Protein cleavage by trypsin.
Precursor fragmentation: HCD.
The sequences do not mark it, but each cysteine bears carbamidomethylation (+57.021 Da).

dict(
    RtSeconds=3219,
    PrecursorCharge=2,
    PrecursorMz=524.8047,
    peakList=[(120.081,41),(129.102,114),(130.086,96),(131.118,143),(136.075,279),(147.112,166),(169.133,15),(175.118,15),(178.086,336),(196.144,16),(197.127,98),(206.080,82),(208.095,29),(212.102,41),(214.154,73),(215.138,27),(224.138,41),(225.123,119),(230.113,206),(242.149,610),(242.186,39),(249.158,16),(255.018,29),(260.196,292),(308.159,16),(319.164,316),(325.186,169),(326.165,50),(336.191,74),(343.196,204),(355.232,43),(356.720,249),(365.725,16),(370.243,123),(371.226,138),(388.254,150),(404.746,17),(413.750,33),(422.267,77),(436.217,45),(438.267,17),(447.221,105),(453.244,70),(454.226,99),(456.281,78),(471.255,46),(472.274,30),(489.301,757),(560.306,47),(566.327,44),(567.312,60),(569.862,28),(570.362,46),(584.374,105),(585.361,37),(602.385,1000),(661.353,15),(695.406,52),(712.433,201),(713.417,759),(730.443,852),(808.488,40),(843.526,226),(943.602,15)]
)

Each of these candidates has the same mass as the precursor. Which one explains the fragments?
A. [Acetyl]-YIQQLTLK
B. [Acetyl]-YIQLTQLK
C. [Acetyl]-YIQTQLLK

Candidate B. Matched ions (b and y): 10 for A, 14 for B and 10 for C.

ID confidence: confident
Assigned peaks:
- y1-H2O, 129.102
- y1-NH3, 130.086
- imm Y, 136.075
- y1, 147.112
- a1, 178.086
- internal LT-H2O, 197.127
- b1, 206.080
- internal TQ-H2O, 212.102
- internal IQ-CO, 214.154
- internal LT, 215.138
- internal TQ, 230.113
- internal IQ, 242.149
- y2-H2O, 242.186
- y2, 260.196
- b2, 319.164
- internal QLT-H2O, 325.186
- internal QLT, 343.196
- internal IQL, 355.232
- y6-H2O++, 356.720
- y6++, 365.725
- y3-H2O, 370.243
- y3-NH3, 371.226
- y3, 388.254
- y7-NH3++, 413.750
- y7++, 422.267
- b3, 447.221
- internal IQLT, 456.281
- internal QLTQ, 471.255
- y4-NH3, 472.274
- y4, 489.301
- b4, 560.306
- y5-H2O, 584.374
- y5-NH3, 585.361
- y5, 602.385
- b5, 661.353
- y6-H2O, 712.433
- y6-NH3, 713.417
- y6, 730.443
- y7, 843.526